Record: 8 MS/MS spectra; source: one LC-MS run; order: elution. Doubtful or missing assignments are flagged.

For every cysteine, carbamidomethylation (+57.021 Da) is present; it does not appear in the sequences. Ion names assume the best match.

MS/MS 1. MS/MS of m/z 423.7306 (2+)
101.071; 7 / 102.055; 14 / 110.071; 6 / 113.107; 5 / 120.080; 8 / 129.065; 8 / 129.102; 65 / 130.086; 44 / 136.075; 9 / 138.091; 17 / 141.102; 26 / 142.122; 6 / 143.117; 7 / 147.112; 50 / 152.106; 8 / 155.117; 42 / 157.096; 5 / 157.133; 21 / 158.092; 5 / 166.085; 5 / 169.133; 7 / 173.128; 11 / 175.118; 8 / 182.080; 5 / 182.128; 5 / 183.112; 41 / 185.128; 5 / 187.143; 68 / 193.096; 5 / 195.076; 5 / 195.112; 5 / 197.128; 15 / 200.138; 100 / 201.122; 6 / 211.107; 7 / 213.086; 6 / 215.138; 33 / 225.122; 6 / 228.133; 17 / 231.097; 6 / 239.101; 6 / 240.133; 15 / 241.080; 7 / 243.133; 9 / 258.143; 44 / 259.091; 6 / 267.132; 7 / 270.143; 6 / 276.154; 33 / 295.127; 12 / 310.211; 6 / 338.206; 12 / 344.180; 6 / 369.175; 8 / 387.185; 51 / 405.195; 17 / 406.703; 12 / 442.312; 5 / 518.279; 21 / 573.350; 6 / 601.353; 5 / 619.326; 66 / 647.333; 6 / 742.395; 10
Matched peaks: {"y1 +K": 147.112, "y2 +E": 276.154, "y3 +E": 405.195, "y4 +I": 518.279, "y5 +T": 619.326, "b2 +NL": 228.133, "y1-H2O": 129.102, "y1-NH3": 130.086, "y2-H2O": 258.143, "y3-H2O": 387.185, "b2-NH3": 211.107, "a2": 200.138, "LT-CO internal": 187.143, "LT-H2O internal": 197.128, "LT internal": 215.138, "IE-H2O internal": 225.122, "EE-CO internal": 231.097, "EE-H2O internal": 241.080, "IE internal": 243.133, "EE internal": 259.091, "TIE internal": 344.180, "E immonium": 102.055}
ID: NLTIEEK
Posterior probability: 90%
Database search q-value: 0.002

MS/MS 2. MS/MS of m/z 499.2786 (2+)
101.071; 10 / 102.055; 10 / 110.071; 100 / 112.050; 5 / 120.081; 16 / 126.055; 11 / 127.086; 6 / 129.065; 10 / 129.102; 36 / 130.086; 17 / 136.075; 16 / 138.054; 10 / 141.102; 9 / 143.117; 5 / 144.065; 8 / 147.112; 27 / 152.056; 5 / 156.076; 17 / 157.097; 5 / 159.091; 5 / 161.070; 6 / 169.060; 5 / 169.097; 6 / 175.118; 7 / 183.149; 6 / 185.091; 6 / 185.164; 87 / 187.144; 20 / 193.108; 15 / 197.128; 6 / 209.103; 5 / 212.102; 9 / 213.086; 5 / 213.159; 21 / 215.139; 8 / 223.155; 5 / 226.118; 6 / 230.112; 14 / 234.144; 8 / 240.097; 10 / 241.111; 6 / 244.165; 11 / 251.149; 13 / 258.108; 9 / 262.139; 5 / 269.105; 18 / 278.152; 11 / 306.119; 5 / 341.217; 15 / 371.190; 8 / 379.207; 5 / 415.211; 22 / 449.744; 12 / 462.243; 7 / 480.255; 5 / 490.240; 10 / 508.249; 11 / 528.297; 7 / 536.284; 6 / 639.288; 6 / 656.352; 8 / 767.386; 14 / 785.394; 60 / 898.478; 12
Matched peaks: {"y1 +K": 147.112, "y2 +M": 278.152, "y3 +H": 415.211, "y4 +L": 528.297, "y5 +Q": 656.352, "y6 +E": 785.394, "y7 +I": 898.478, "y7^2+": 449.744, "b2 +VI": 213.159, "y1-H2O": 129.102, "y1-NH3": 130.086, "y6-H2O": 767.386, "a2": 185.164, "LH-CO internal": 223.155, "EQ-CO internal": 230.112, "EQ-H2O internal": 240.097, "HM-CO internal": 241.111, "LH internal": 251.149, "EQ internal": 258.108, "HM internal": 269.105, "IEQ internal": 371.190, "QLH internal": 379.207, "EQLH internal": 508.249, "Q immonium": 101.071, "E immonium": 102.055, "H immonium": 110.071}
ID: VIEQLHMK
Posterior probability: 99%
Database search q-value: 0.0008

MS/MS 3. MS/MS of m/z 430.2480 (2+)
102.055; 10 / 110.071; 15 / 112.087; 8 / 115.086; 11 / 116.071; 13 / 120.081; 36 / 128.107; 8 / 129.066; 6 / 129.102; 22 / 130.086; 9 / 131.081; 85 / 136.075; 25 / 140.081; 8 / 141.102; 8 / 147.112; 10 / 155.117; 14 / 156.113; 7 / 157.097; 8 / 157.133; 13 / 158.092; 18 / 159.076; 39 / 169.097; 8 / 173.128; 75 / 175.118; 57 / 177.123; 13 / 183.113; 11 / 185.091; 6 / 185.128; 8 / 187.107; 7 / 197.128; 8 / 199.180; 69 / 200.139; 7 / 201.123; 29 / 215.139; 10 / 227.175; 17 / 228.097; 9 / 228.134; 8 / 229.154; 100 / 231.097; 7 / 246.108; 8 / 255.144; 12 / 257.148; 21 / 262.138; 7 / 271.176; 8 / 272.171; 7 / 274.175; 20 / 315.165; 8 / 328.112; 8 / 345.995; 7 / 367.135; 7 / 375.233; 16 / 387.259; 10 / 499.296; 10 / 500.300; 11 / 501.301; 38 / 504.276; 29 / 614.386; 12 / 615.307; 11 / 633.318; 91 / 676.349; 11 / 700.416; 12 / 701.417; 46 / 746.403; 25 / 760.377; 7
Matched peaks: nothing assigned
ID: not identified

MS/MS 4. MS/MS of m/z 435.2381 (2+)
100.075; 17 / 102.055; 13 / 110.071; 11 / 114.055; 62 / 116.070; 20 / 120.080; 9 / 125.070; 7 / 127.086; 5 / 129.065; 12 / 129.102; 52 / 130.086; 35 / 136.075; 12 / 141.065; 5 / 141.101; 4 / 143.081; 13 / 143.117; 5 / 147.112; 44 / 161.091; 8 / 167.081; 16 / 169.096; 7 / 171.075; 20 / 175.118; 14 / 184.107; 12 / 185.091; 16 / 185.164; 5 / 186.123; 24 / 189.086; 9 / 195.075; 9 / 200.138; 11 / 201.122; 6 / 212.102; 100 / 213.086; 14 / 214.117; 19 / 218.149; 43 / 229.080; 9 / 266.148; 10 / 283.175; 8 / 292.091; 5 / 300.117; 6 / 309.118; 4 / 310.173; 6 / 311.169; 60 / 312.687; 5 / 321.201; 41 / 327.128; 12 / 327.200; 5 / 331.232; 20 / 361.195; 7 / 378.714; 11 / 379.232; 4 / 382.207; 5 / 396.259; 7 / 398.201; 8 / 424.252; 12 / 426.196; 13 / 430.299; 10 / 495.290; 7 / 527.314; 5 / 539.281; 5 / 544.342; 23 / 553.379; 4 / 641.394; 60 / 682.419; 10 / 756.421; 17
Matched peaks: {"y1 +K": 147.112, "y2 +A": 218.149, "y3 +I": 331.232, "y4 +V": 430.299, "y5 +N": 544.342, "y6 +P": 641.394, "y6^2+": 321.201, "y7 +D": 756.421, "y7^2+": 378.714, "b1 +[Acetyl]-A": 114.055, "b2 +D": 229.080, "y1-H2O": 129.102, "y1-NH3": 130.086, "y2-H2O": 200.138, "y2-NH3": 201.122, "y5-NH3": 527.314, "y6-NH3^2+": 312.687, "PNV internal": 311.169, "DPN internal": 327.128, "NVI internal": 327.200, "PNVI internal": 424.252, "DPNV internal": 426.196, "PNVIA internal": 495.290}
ID: [Acetyl]-ADPNVIAK
Posterior probability: 99%
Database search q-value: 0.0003

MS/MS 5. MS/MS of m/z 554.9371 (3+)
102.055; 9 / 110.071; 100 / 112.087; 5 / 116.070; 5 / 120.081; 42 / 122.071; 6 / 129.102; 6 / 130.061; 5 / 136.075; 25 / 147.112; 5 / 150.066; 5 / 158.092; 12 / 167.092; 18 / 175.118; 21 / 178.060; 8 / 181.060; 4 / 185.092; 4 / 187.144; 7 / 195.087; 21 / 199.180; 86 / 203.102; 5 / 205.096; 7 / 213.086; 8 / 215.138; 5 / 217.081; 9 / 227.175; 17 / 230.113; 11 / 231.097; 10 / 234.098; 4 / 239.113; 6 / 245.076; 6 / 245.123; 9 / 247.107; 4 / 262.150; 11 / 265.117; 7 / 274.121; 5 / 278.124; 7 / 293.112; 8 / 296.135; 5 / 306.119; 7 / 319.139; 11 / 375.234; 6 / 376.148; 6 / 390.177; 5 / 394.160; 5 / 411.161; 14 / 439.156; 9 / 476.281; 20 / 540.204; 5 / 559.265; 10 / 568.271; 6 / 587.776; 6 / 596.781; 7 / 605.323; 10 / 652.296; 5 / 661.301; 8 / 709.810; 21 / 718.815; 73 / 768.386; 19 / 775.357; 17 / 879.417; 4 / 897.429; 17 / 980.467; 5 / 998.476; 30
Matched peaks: {"y1 +R": 175.118, "y2 +S": 262.150, "y3 +I": 375.234, "y4 +T": 476.281, "y5 +E": 605.323, "y6 +Y": 768.386, "y7 +E": 897.429, "y8 +T": 998.476, "y9^2+ +H": 568.271, "y10^2+ +G": 596.781, "y11^2+ +E": 661.301, "y12^2+ +D": 718.815, "y13^2+ +I": 775.357, "b2 +LI": 227.175, "y1-NH3": 158.092, "y2-NH3": 245.123, "y7-H2O": 879.417, "y8-H2O": 980.467, "y9-H2O^2+": 559.265, "y10-H2O^2+": 587.776, "y11-H2O^2+": 652.296, "y12-H2O^2+": 709.810, "a2": 199.180, "GH-CO internal": 167.092, "TI-CO internal": 187.144, "GH internal": 195.087, "TE-CO internal": 203.102, "TE-H2O internal": 213.086, "TI internal": 215.138, "DE-CO internal": 217.081, "TE internal": 231.097, "HT internal": 239.113, "DE internal": 245.076, "EY-CO internal": 265.117, "GHT-H2O internal": 278.124, "EY internal": 293.112, "GHT internal": 296.135, "TEY-H2O internal": 376.148, "TEY internal": 394.160, "DEGH internal": 439.156, "E immonium": 102.055, "H immonium": 110.071, "R-NH3 immonium": 112.087, "Y immonium": 136.075}
ID: LIDEGHTEYETISR
Posterior probability: 99%
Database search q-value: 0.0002

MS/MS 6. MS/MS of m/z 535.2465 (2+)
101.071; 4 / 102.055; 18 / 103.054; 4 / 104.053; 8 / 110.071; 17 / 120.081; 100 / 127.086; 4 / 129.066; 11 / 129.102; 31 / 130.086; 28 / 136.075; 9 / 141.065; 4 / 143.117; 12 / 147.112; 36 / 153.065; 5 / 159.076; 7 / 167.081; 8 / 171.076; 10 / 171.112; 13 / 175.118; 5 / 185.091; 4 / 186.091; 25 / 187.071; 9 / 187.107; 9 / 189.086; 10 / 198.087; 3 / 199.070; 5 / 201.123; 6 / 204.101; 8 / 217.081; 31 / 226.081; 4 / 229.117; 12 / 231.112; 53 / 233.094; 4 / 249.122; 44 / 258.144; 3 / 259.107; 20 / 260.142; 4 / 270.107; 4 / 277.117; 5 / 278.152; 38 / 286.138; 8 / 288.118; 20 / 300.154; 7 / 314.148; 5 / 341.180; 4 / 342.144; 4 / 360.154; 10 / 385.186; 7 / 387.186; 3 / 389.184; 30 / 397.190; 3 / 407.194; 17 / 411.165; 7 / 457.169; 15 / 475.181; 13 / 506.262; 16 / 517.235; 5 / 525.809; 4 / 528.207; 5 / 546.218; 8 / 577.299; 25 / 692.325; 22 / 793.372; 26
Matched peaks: {"y1 +K": 147.112, "y2 +M": 278.152, "y3 +E": 407.194, "y4 +V": 506.262, "y5 +A": 577.299, "y6 +D": 692.325, "y7 +T": 793.372, "y7^2+": 397.190, "b2 +EF": 277.117, "y1-H2O": 129.102, "y1-NH3": 130.086, "y2-H2O": 260.142, "y3-H2O": 389.184, "b2-H2O": 259.107, "b3-H2O": 360.154, "b4-H2O": 475.181, "b5-H2O": 546.218, "a1": 102.055, "a2": 249.122, "AV-CO internal": 143.117, "DA-CO internal": 159.076, "AV internal": 171.112, "DA internal": 187.071, "TD-CO internal": 189.086, "TD-H2O internal": 199.070, "VE-CO internal": 201.123, "TD internal": 217.081, "VE internal": 229.117, "TDA-H2O internal": 270.107, "DAV internal": 286.138, "TDA internal": 288.118, "AVE internal": 300.154, "TDAV internal": 387.186, "M immonium": 104.053, "F immonium": 120.081}
ID: EFTDAVEMK
Posterior probability: 99%
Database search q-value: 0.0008

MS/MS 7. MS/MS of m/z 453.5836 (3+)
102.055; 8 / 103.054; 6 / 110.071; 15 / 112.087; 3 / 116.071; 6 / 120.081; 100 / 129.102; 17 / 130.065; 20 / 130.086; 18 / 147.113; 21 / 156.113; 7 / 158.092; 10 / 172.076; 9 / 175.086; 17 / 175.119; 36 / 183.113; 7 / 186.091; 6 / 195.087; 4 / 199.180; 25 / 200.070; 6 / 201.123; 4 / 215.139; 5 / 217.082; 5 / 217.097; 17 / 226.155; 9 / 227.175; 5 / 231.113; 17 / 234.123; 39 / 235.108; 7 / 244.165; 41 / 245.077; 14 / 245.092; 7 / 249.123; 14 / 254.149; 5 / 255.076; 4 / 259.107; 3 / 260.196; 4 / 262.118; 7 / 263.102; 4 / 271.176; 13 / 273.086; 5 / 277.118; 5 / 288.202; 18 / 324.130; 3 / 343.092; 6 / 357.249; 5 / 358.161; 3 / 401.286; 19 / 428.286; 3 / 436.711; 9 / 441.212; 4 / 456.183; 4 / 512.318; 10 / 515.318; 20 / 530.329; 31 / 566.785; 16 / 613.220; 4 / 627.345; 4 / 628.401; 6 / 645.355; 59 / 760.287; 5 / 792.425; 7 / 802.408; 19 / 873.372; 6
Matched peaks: {"y1 +K": 147.113, "y2 +I": 260.196, "y10^2+": 566.785, "b2 +LI": 227.175, "y1-H2O": 129.102, "y1-NH3": 130.086, "a2": 199.180, "GHE internal": 324.130, "E immonium": 102.055, "H immonium": 110.071, "F immonium": 120.081}
ID: LISSDGHEFIIK
Posterior probability: 90%
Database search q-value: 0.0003
Likely also present: NFDEILR, 2+, precursor 453.74. Ions: y1 175.119, b2 262.118, y2 288.202, y3 401.286, y4 530.329, y5 645.355, y6 792.425

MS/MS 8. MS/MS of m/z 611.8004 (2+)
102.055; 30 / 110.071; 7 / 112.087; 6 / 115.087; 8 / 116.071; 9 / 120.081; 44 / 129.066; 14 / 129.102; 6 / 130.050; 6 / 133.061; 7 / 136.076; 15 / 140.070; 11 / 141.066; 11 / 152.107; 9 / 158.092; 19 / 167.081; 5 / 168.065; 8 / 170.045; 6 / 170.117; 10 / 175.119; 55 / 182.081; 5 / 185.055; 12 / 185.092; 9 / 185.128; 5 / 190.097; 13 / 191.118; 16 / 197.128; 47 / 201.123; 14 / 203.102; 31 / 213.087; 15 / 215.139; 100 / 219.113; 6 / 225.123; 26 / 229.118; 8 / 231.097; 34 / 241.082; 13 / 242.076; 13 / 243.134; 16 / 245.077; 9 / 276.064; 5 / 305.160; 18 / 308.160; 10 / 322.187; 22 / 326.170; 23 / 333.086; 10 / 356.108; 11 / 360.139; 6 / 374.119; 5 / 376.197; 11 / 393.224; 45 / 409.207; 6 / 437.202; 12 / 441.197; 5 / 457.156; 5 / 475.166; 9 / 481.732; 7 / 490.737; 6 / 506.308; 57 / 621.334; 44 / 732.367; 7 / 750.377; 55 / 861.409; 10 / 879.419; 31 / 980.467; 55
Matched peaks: {"y1 +R": 175.119, "y2 +F": 322.187, "y3 +A": 393.224, "y4 +I": 506.308, "y5 +D": 621.334, "y6 +E": 750.377, "y7 +E": 879.419, "y8 +T": 980.467, "y8^2+": 490.737, "b2 +EL": 243.134, "y1-NH3": 158.092, "y2-NH3": 305.160, "y3-NH3": 376.197, "y6-H2O": 732.367, "y7-H2O": 861.409, "y8-H2O^2+": 481.732, "b2-H2O": 225.123, "b3-H2O": 326.170, "a1": 102.055, "a2": 215.139, "IA internal": 185.128, "AF-CO internal": 191.118, "DI-CO internal": 201.123, "TE-CO internal": 203.102, "TE-H2O internal": 213.087, "AF internal": 219.113, "DI internal": 229.118, "TE internal": 231.097, "ED internal": 245.077, "EED-H2O internal": 356.108, "TEE internal": 360.139, "EED internal": 374.119, "TEED internal": 475.166, "R-NH3 immonium": 112.087, "F immonium": 120.081}
ID: ELTEEDIAFR
Posterior probability: 99%
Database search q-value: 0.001

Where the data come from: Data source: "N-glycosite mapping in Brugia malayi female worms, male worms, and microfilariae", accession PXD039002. The sample was obtained from Brugia malayi. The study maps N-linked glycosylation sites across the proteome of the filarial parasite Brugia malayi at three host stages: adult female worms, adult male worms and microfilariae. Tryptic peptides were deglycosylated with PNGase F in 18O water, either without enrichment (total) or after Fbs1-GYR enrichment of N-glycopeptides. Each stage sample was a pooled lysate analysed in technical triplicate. Sample conditions: material: microfilariae; time: microfilariae; treatment: PNGase F deglycosylation in 18O water; extract: total tryptic peptides (no enrichment). Protease for the digest: trypsin. These are HCD spectra acquired on Q Exactive.